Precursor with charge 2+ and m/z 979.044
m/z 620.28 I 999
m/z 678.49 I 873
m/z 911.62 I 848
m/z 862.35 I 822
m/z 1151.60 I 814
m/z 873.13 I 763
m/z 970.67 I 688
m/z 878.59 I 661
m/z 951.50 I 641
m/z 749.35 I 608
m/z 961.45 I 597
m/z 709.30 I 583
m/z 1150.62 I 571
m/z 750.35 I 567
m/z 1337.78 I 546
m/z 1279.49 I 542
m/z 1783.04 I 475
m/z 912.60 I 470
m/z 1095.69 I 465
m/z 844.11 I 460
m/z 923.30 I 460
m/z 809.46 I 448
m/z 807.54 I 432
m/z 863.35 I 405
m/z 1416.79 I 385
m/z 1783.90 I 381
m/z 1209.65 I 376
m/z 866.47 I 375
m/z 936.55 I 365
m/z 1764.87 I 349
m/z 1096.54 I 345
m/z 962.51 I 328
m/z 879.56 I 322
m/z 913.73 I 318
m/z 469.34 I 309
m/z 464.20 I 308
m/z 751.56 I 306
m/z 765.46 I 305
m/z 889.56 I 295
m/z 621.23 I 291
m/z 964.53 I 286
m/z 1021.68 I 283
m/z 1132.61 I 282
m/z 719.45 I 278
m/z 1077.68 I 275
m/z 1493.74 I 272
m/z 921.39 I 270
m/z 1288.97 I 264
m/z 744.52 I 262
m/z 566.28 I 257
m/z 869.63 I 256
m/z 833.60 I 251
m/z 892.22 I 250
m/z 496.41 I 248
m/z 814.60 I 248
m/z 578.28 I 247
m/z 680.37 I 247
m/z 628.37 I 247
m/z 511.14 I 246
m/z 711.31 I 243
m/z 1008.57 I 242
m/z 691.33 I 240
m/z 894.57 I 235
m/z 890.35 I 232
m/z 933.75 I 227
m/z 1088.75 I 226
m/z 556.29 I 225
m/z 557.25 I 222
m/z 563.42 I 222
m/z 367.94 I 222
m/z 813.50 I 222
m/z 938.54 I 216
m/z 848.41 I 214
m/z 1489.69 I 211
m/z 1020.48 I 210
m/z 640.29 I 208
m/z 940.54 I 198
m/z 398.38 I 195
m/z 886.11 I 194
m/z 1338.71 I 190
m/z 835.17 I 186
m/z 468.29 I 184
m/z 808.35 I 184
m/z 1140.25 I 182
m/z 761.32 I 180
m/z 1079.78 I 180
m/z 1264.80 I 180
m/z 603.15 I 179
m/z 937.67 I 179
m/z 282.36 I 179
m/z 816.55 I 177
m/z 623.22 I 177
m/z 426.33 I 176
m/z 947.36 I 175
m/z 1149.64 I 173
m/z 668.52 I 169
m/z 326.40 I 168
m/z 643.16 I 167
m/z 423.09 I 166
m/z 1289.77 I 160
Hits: {"AQDILGAVTLLLEGVM(ox)AAR": 0.99}
Bond coverage: 10 of 18
Precursor neutral mass: 1956.073 Da
Order not fixed by the main ion series: A1-I4, A7-T9, M16-A18
Explained peaks: 464.20 y4, 563.42 y5, 620.28 y6, 621.23 y6 isotope, 680.37 y13++, 749.35 y7, 765.46 y15++, 862.35 y8, 863.35 y8 isotope, 964.53 b10-H2O, 1077.68 b11-H2O, 1088.75 y10, 1095.69 b11, 1096.54 b11 isotope, 1337.78 b13, 1338.71 b13 isotope, 1416.79 y14, 1493.74 b15, 1783.04 b18, 1783.90 b18 isotope

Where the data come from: Recorded for this sample: run type: standard; material: synthetic tryptic peptide pool. Mass spectrometer: Orbitrap Fusion ETD. Fragmentation method: CID. Fragment tolerance: 0.5 m/z. Material: synthetic peptides.